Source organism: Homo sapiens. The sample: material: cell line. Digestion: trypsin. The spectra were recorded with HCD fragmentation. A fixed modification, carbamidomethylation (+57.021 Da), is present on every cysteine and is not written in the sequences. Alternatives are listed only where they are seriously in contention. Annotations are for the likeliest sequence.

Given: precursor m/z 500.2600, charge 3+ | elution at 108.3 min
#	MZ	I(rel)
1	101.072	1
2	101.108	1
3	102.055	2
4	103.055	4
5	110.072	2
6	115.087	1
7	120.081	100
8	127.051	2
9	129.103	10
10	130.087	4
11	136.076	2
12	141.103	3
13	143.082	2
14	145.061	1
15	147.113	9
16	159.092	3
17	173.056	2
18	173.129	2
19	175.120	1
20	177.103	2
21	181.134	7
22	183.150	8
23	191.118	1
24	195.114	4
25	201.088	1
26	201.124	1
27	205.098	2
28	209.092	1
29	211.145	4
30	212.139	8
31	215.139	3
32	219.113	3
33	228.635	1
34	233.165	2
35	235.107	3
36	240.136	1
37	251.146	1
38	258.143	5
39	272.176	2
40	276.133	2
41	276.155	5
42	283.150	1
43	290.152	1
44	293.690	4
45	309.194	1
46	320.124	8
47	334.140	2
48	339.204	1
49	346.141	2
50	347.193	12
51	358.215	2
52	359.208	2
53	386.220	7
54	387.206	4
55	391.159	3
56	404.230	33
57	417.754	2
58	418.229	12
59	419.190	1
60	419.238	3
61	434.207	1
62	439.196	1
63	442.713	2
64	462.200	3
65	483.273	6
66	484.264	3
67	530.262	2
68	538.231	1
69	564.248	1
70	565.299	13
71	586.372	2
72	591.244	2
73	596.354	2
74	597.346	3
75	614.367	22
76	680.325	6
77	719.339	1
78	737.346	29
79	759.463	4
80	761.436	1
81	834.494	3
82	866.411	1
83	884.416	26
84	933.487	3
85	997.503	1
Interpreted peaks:
- y1, 147.113
- y2, 276.155
- y3, 347.193
- y4, 418.229
- y5, 565.299
- y5^2+, 283.150
- y6, 680.325
- y7, 737.346
- y8, 884.416
- y8^2+, 442.713
- y9, 997.503
- b3, 404.230
- b4^2+, 251.146
- b5, 614.367
- b6, 761.436
- b8, 933.487
- y1-H2O, 129.103
- y1-NH3, 130.087
- y2-H2O, 258.143
- y7-H2O, 719.339
- y8-H2O, 866.411
- b3-H2O, 386.220
- b3-NH3, 387.206
- b4-H2O, 483.273
- b5-H2O, 596.354
- b5-NH3, 597.346
- a1, 101.108
- a5, 586.372
- AA-CO internal, 115.087
- AA internal, 143.082
- GD-CO internal, 145.061
- GD internal, 173.056
- FG-CO internal, 177.103
- PL-CO internal, 183.150
- FA-CO internal, 191.118
- AE internal, 201.088
- FG internal, 205.098
- PL internal, 211.145
- FA internal, 219.113
- FQ internal, 276.133
- FAA internal, 290.152
- FGD internal, 320.124
- DFA internal, 334.140
- QPL internal, 339.204
- PLF internal, 358.215
- GDFA internal, 391.159
- FAAE internal, 419.190
- PLFGD internal, 530.262
- Imm-Q, 101.072
- Imm-E, 102.055
- Imm-F, 120.081
Top candidate: KFQPLFGDFAAEK isolated at M+1
Confidence: strong, 90%
Other contenders: n/a
Chemical formula: C72H104N16O19
Intensity explained: 82%
Source protein: Ribosome biogenesis regulatory protein homolog (RRS1, Q15050)
Protein positions: 253-265
Organism: Homo sapiens
Precursor neutral mass: 1497.758 Da (M+1 peak)
Residues the ladder does not order: K1-Q3